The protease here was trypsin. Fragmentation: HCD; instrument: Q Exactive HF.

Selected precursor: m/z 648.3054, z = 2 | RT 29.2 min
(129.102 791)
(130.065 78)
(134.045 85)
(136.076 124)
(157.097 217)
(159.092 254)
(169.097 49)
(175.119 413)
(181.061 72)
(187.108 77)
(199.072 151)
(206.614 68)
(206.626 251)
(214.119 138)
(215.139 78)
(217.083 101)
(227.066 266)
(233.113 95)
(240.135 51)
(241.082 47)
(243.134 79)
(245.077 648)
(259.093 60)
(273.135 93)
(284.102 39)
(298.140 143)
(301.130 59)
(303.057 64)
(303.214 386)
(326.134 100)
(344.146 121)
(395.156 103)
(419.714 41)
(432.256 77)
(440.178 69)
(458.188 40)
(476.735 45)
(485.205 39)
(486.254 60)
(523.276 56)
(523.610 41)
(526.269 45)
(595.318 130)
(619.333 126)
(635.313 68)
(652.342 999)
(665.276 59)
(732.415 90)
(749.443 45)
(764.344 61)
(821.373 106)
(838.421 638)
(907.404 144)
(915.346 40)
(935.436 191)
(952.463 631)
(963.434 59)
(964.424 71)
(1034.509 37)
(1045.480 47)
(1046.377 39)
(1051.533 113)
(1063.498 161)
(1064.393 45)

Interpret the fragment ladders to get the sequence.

Precursor record: m/z 648.3054 | charge 2+ | neutral mass 1294.596 Da.

Here is the y series, read from the C-terminus and starting from water plus a proton (19.018):
y1 175.119: +156.101 = R
y2 303.214: +128.095 = K
y3 432.256: +129.042 = E
y4 595.318: +163.062 = Y
y5 652.342: +57.024 = G
y6 838.421: +186.079 = W
y7 952.463: +114.042 = N
y8 1051.533: +99.070 = V
Delta mass, final y ion to intact peptide (MH+): 244.07 = a mass that would fit D + E, or M(+15.99) + P

Series: b; read from: N-terminus; start: a proton (1.007):
b2 245.077: +244.070 = a mass that would fit D + E, or M(+15.99) + P
b3 344.146: +99.069 = V
b4 458.188: +114.042 = N

That gives [244.070]VNWGYEKR; these steps do not settle the rest.

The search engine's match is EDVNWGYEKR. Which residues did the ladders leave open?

ED weighs 244.070, for the gap of 244.070.
The peptide's calculated mass is 1294.594 Da.

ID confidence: confident, 99%
Peak assignments: imm. Y 136.076 | imm. W 159.092 | y1 175.119 | int VN 214.119 | a2 217.083 | b2-H2O 227.066 | b2 245.077 | int NW-CO 273.135 | int NW 301.130 | y2 303.214 | b3-H2O 326.134 | b3 344.146 | y6++ 419.714 | y3 432.256 | b4-H2O 440.178 | b4 458.188 | y7++ 476.735 | y8++ 526.269 | y4 595.318 | y5-NH3 635.313 | y5 652.342 | y6 838.421 | y7-NH3 935.436 | y7 952.463 | y8-NH3 1034.509 | y8 1051.533